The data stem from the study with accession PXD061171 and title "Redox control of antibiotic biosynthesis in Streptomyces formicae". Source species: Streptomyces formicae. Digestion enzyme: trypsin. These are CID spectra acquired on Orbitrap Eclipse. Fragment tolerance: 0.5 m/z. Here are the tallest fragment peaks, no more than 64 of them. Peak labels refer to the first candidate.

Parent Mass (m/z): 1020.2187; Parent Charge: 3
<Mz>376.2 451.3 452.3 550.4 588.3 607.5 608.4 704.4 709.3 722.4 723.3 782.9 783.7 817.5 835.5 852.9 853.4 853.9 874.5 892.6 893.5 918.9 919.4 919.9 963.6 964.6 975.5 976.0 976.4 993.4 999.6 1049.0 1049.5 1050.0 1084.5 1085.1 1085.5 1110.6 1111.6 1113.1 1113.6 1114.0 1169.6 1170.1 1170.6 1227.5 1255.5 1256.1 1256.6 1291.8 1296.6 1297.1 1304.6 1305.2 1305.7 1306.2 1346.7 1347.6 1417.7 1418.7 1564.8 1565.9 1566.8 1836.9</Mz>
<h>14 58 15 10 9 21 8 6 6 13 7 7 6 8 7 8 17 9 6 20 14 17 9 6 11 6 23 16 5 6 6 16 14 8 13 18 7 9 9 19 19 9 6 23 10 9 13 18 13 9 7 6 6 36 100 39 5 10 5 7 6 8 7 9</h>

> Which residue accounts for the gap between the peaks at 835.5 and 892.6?
The gap equals 57.1 and corresponds to glycine (G), which has a residue mass of 57.0.

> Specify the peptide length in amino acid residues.
The peptide has 24 residues.

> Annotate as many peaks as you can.
y1+ +K[+304.2071] at 451.3 | y2+ +V at 550.4 | y3+ +G at 607.5 | y4+ +D at 722.4 | y5+ +L at 835.5 | y6+ +G at 892.6 | y7+ +A at 963.6 | y8+ +M[+15.9949] at 1110.6 | b1+ +[+304.2071]-A at 376.2 | b3+ +PD at 588.3 | b10+ at 1346.7 | b11+ +A at 1417.7 | b12+ +F at 1564.8 | b12++ at 782.9 | b15++ +SAL at 918.9 | b18++ +LM[+15.9949]A at 1084.5 | b20++ +GL at 1169.6 | b22++ +DG at 1255.5 | b23++ +V at 1305.2 | y6-H2O+ at 874.5 | b14-H2O++ at 852.9 | y1+ 13C at 452.3 | y3+ 13C at 608.4 | y4+ 13C at 723.3 | y6+ 13C at 893.5 | y7+ 13C at 964.6

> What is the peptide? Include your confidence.
- [+304.2071]-APDPSSNPYLAFSALLM[+15.9949]AGLDGVK[+304.2071] (0.99)

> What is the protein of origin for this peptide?
Glutamine synthetase (KY5_2186, A0A291Q6Z0), residues 361 to 384.